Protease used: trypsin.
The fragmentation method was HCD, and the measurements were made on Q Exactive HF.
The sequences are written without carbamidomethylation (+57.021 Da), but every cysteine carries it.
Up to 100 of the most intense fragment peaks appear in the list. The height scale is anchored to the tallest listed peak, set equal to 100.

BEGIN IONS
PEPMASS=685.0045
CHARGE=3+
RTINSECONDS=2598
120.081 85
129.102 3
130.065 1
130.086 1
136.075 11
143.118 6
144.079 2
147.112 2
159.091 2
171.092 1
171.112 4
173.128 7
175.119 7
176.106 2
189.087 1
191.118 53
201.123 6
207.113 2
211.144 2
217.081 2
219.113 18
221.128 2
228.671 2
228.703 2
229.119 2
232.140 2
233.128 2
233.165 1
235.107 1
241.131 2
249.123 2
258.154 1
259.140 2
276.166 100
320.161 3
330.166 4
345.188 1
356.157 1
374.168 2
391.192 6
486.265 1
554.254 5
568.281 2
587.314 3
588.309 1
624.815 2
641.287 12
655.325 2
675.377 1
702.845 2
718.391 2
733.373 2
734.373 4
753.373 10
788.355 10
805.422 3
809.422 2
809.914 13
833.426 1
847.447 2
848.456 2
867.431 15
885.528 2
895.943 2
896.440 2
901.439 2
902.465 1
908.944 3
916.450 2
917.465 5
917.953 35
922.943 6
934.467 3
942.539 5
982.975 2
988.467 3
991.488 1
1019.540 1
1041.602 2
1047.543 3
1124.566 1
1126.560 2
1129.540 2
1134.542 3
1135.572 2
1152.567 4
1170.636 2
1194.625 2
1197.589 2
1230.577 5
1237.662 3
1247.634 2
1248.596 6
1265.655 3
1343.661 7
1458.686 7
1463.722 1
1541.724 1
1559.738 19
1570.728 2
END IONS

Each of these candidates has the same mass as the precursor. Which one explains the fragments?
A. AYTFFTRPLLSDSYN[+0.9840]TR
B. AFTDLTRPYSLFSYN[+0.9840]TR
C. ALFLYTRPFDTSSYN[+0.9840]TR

Candidate B, AFTDLTRPYSLFSYN[+0.9840]TR.

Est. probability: 99%
Explained peaks: 120.081 immonium F; 136.075 immonium Y; 173.128 internal SL-CO; 175.119 y1+; 189.087 internal TD-CO; 191.118 a2+; 201.123 internal SL; 207.113 internal FS-CO; 217.081 internal TD; 219.113 b2+; 221.128 internal FT-CO; 229.119 internal DL; 235.107 internal FS; 249.123 internal FT; 258.154 y2-H2O+; 259.140 y2-NH3+; 276.166 y2+; 320.161 b3+; 330.166 internal TDL; 374.168 y3-NH3+; 391.192 y3+; 486.265 internal DLTR; 554.254 y4+; 568.281 b10-NH3++; 624.815 b11-NH3++; 641.287 y5+; 702.845 y11++; 753.373 y12++; 788.355 y6+; 805.422 b7+; 809.914 y13++; 867.431 y14++; 901.439 y7+; 902.465 b8+; 908.944 y15-H2O++; 917.953 y15++; 982.975 y16-NH3++; 988.467 y8+; 991.488 y16++; 1124.566 a10+; 1134.542 b10-H2O+; 1152.567 b10+; 1230.577 y10-H2O+; 1237.662 a11+; 1247.634 b11-H2O+; 1248.596 y10+; 1265.655 b11+